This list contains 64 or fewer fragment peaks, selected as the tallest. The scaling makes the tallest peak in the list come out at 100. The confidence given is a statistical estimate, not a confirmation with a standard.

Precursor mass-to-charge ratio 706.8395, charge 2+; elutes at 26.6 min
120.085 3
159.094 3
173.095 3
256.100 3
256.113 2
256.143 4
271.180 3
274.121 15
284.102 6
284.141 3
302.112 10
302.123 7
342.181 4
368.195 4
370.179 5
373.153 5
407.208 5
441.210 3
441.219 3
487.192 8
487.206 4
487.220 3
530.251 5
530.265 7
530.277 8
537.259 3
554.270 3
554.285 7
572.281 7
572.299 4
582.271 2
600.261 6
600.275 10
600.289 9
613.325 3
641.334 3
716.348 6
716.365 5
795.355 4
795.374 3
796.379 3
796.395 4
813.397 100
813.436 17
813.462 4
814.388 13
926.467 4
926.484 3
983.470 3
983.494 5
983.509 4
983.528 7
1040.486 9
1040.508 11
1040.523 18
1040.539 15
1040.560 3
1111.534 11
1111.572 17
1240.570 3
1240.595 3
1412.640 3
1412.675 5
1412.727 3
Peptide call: DWAGGLPWGGRSPG [0.99]
Modified residues: none; Formula: C64H89N19O18; Theoretical neutral mass: 1411.6633 Da; Mass error: +0.8 ppm; Matched intensity: 55%; Taxon: Homo sapiens; Order not shown by the fragments: D1-W2, G9-S12, P13-G14
Ion assignments: 173.095 y2, 530.265 y6, 716.348 y7, 813.397 y8, 407.208 y8++, 926.484 y9, 983.509 y10, 1040.523 y11, 1111.572 y12, 302.112 b2, 373.153 b3, 487.192 b5, 600.275 b6, 1240.595 b12, 795.374 y8-H2O, 796.379 y8-NH3, 284.102 b2-H2O, 582.271 b6-H2O, 274.121 a2, 572.281 a6, 1412.675 p, 256.143 int. PW-CO, 284.141 int. PW, 554.285 int. PWGGR, 159.094 immonium W

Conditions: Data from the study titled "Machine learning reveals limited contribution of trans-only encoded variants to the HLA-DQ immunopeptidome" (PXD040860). Species: Homo sapiens. Sample details: run type: fraction series; strain: IHW09090; material: HLA-homozygous B lymphoblastoid cells; medium: RPMI with 15% fetal bovine serum and sodium pyruvate; extract: HLA-DQ-bound peptides (SPVL3 antibody affinity eluate); fraction: RP-HPLC fraction 23. No protease step here; the peptides were measured undigested. For these measurements the instrument was TripleTOF 5600.